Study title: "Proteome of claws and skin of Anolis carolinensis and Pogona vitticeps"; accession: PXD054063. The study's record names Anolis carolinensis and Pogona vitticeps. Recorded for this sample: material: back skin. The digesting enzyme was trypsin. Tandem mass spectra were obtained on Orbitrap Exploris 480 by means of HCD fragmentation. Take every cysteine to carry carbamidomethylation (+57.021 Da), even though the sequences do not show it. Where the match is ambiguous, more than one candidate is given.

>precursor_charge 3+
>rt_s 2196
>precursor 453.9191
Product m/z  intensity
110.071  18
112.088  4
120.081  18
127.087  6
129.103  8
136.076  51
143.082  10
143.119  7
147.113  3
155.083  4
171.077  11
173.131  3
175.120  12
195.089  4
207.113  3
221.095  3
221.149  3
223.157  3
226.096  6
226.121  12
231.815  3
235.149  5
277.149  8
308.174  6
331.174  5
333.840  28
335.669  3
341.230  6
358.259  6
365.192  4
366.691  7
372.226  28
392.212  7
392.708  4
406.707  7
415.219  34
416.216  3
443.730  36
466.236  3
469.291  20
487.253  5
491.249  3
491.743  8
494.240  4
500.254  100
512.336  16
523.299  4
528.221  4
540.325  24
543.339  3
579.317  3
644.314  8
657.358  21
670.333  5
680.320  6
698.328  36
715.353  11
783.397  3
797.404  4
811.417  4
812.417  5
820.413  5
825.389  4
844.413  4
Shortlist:
1. RALQAYGLDPQK: 0.99
Precursor error: +3.5 ppm
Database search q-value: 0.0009
From protein: Serine hydroxymethyltransferase (SHMT1, A0A6J0VBR0)
Location: 104-115
Organism: Pogona vitticeps
Measured neutral mass: 1358.735 Da
Order taken from the database: R1-L3, G7-L8, P10-Q11
Interpreted peaks: 147.113 y1; 372.226 y3; 487.253 y4; 657.358 y6; 820.413 y7; 341.230 b3; 469.291 b4; 235.149 b4++; 540.325 b5; 129.103 y1-H2O; 523.299 b5-NH3; 112.088 imm R-NH3; 136.076 imm Y